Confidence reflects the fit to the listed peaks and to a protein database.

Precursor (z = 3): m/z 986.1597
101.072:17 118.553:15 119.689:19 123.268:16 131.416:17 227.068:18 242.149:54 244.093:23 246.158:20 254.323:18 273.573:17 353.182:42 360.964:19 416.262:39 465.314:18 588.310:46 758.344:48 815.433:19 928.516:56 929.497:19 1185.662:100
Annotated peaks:
m/z 246.158: y2+ +AR
m/z 416.262: y4+ +GI
m/z 588.310: y6+ +GD
m/z 815.433: y8+ +QV
m/z 928.516: y9+ +I
m/z 1185.662: y12+ +GTV
m/z 353.182: b3+ +(-17.03)-QQI
m/z 758.344: b6+ +QNY
m/z 242.149: QI internal
m/z 244.093: QD internal
m/z 101.072: immonium Q
Leading candidate: (-17.03)-QQIQNYQSDIEVQDVGTVIQVGDGIAR (prob. 90%)
Mods: cyclisation to pyroglutamate on the N-terminus | Elemental formula: C126H202N36O46 | Calculated mass: 2955.4574 Da | Mass error: -0.0 ppm | Share of listed intensity explained: 72% | Cleavages seen: 8 of 26 | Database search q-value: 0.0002 | Organism: Bacillus subtilis | Precursor neutral mass: 2955.457 Da

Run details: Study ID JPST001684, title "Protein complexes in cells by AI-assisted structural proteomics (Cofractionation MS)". The material is from Bacillus subtilis subsp. subtilis str. 168. Conditions of this sample: strain: 168. enzyme=trypsin. Spectra from Q Exactive.